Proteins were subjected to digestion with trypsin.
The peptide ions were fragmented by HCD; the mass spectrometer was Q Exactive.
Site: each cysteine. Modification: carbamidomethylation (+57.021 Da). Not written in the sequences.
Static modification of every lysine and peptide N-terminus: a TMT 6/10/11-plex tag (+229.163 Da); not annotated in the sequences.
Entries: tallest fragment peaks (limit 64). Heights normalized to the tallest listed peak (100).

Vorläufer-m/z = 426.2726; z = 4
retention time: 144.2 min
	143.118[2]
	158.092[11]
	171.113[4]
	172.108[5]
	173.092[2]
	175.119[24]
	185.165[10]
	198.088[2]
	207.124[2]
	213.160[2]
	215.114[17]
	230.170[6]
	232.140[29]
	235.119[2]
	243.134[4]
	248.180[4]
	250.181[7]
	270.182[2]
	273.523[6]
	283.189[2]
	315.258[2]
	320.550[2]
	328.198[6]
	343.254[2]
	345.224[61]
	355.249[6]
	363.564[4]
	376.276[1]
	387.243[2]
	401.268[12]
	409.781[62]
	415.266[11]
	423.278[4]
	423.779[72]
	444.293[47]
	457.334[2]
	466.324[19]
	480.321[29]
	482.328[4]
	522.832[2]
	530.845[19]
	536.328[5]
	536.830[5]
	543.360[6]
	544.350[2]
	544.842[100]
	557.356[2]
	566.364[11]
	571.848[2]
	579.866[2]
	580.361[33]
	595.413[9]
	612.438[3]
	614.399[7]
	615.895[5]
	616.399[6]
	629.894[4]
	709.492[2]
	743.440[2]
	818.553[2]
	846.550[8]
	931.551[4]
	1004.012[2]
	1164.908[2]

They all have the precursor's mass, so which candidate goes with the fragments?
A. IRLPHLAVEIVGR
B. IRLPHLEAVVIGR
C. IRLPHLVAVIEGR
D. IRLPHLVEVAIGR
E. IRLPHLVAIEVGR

Choice B, IRLPHLEAVVIGR. Matched b and y ions stand at 14 for A, 21 for B, 12 for C, 13 for D and 12 for E.

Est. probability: 0.99
Ion assignments: {"y1": 175.12, "y2": 232.14, "y3": 345.22, "y4": 444.29, "y5": 543.36, "y6": 614.40, "y7": 743.44, "b1": 343.25, "b2++": 250.18, "b3": 612.44, "b4": 709.49, "b4++": 355.25, "b5": 846.55, "b5++": 423.78, "b6++": 480.32, "b6+++": 320.55, "b7++": 544.84, "b7+++": 363.56, "b8++": 580.36, "b8+++": 387.24, "b9++": 629.89, "y1-NH3": 158.09, "y2-NH3": 215.11, "y3-NH3": 328.20, "b2-NH3": 482.33, "b3-NH3": 595.41, "b5-NH3++": 415.27, "b7-NH3++": 536.33, "b8-NH3++": 571.85, "a1": 315.26, "a5": 818.55, "internal-AV-CO": 143.12, "internal-AV": 171.11, "internal-VI-CO": 185.17, "internal-PH-CO": 207.12, "internal-VI": 213.16, "internal-PH": 235.12, "internal-LE": 243.13, "internal-AVV": 270.18, "whole tag": 230.17, "b7-NH3++ M+1": 536.83}